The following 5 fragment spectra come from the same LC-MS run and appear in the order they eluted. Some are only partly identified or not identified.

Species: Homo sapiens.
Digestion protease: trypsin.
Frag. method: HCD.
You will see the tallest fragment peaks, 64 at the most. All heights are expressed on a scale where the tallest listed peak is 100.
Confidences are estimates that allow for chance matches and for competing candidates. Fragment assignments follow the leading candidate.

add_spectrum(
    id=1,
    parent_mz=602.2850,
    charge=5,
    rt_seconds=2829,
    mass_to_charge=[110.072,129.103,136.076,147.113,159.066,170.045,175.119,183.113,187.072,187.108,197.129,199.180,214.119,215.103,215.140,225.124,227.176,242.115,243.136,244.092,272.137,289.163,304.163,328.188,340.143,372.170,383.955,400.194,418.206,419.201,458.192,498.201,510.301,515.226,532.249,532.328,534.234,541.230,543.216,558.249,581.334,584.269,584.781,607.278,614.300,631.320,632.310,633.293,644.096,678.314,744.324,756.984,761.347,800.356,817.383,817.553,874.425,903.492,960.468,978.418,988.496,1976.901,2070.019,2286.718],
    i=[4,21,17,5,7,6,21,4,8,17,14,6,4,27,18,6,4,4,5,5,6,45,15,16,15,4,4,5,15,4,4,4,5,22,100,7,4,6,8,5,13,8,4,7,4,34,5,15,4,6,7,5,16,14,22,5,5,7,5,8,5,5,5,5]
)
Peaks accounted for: 110.072 (imm(H)), 136.076 (imm(Y)), 175.119 (y1), 187.072 (internal-GE), 197.129 (internal-TL-H2O), 199.180 (internal-LL-CO), 214.119 (internal-VN), 215.140 (internal-TL), 227.176 (internal-LL), 242.115 (b4-H2O++), 244.092 (internal-NE), 272.137 (y2-NH3), 289.163 (y2), 372.170 (y6-NH3++), 400.194 (y3-H2O), 418.206 (y3), 458.192 (internal-PGSSE), 515.226 (y4-NH3), 532.249 (y4), 558.249 (b9++), 631.320 (y5), 800.356 (y7-NH3), 817.383 (y7), 978.418 (b8)
What it could be:
1. KN[+0.9840]EQQSFDHYKPGSSETLLGEVNENR 40%
2. KNEQQ[+0.9840]SFDHYKPGSSETLLGEVNENR 25%
3. KNEQ[+0.9840]QSFDHYKPGSSETLLGEVNENR 25%
Observed mass: 3006.389 Da

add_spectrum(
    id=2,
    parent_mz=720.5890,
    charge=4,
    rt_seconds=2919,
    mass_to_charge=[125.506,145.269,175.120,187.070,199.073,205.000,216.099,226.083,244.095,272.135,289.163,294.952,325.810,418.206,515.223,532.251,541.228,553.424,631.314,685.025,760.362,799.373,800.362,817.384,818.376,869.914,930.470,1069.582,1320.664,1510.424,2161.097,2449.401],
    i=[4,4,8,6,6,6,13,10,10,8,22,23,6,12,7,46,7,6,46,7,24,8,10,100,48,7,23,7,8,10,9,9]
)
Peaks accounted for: 175.120 (y1), 187.070 (internal-GE), 216.099 (a2), 226.083 (b2-H2O), 244.095 (b2), 272.135 (y2-NH3), 289.163 (y2), 418.206 (y3), 515.223 (y4-NH3), 532.251 (y4), 631.314 (y5), 760.362 (y6), 799.373 (y7-H2O), 800.362 (y7-NH3), 817.384 (y7), 930.470 (y8)
What it could be:
1. NEQQSFDHYKPGSSETLLGEVNENR with an M+1 precursor 90%
Molecular formula: C121H184N36O46 | Matched intensity: 68% | Observed mass: 2878.327 Da (M+1 peak) | Residues whose order the peaks leave open: N1-E2, Q3-L17

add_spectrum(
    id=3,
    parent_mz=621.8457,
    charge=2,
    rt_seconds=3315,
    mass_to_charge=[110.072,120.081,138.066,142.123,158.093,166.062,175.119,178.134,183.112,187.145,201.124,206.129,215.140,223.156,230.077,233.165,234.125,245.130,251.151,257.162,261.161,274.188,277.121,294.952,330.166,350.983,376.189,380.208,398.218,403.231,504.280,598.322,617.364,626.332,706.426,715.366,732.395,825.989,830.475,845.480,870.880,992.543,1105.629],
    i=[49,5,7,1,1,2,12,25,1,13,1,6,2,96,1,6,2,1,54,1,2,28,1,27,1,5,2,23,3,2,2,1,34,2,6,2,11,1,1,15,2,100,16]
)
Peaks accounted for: 110.072 (imm(H)), 120.081 (imm(F)), 158.093 (y1-NH3), 175.119 (y1), 187.145 (internal-IT-CO), 215.140 (internal-IT), 223.156 (a2), 233.165 (internal-IF-CO), 251.151 (b2), 257.162 (y2-NH3), 261.161 (internal-IF), 274.188 (y2), 330.166 (internal-DIT), 376.189 (internal-FID), 380.208 (b3-H2O), 398.218 (b3), 403.231 (y3), 504.280 (y4), 617.364 (y5), 626.332 (b5), 715.366 (y6-NH3), 732.395 (y6), 845.480 (y7), 992.543 (y8), 1105.629 (y9)
What it could be:
1. HIFIDITEVR 99%
Molecular formula: C57H91N15O16 | Matched intensity: 84% | Observed mass: 1241.677 Da | Residues whose order the peaks leave open: none

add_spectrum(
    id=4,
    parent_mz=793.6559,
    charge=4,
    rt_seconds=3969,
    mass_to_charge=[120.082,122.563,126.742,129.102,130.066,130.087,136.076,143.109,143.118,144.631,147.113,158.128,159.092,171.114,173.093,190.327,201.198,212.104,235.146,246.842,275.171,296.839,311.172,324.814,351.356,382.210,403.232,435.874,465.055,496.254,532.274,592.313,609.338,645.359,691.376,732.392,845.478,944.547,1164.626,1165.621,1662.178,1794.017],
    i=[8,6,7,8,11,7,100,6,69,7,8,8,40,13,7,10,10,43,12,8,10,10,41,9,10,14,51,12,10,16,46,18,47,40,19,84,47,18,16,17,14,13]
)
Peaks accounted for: 129.102 (y1-H2O), 130.087 (y1-NH3), 136.076 (imm(Y)), 143.118 (a2), 147.113 (y1), 159.092 (imm(W)), 171.114 (b2), 212.104 (internal-PN), 275.171 (y2), 311.172 (internal-VPN), 382.210 (b4), 403.232 (y4), 532.274 (y5), 645.359 (y6), 732.392 (y7), 845.478 (y8), 944.547 (y9), 1164.626 (y11), 1165.621 (y11 13C)
What it could be:
1. AVPNVAN[+0.9840]LVEADYSYWTLGYVISLEGAQK 55%
2. AVPNVANLVEADYSYWTLGYVISLEGAQK with an M+1 precursor 30%
Observed mass: 3170.594 Da

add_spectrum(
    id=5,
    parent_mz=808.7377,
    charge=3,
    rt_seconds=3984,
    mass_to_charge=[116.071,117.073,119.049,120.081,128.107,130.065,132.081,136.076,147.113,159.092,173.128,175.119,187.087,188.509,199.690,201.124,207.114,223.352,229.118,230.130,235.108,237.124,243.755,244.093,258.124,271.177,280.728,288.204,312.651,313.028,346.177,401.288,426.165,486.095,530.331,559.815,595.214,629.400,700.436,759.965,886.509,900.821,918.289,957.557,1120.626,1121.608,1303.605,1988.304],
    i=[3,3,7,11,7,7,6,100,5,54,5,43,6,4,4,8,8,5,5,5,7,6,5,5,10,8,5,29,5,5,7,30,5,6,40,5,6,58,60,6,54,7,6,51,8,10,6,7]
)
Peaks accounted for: 120.081 (imm(F)), 136.076 (imm(Y)), 159.092 (imm(W)), 173.128 (a2), 175.119 (y1), 201.124 (b2), 207.114 (internal-YA-CO), 229.118 (internal-VE), 230.130 (internal-AW-CO), 235.108 (internal-YA), 244.093 (internal-DQ), 258.124 (internal-AW), 271.177 (y2-NH3), 288.204 (y2), 346.177 (b3-H2O), 401.288 (y3), 426.165 (internal-DYF), 530.331 (y4), 629.400 (y5), 700.436 (y6), 886.509 (y7), 957.557 (y8), 1120.626 (y9), 1303.605 (b11)
What it could be:
1. VTYASDYFDQLYAWAVELIR with an M+1 precursor 90%
Molecular formula: C115H163N25O33 | Matched intensity: 82% | Observed mass: 2423.191 Da (M+1 peak) | Residues whose order the peaks leave open: V1-T2, Y3-L11